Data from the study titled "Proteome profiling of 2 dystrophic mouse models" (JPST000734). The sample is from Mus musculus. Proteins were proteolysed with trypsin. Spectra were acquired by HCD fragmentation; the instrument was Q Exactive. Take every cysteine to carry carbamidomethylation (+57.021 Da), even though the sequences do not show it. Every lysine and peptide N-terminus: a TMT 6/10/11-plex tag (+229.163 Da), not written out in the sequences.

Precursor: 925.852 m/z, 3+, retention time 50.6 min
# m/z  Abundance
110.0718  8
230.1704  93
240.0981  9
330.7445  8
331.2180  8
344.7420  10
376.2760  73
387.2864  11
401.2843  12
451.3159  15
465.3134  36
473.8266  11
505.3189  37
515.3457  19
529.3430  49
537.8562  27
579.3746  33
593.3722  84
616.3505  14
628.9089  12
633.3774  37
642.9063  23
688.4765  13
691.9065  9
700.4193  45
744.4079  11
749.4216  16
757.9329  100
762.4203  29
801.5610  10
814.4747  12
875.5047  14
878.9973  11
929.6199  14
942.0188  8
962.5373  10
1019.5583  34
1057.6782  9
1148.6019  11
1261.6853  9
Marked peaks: no assignments
Call: no peptide assigned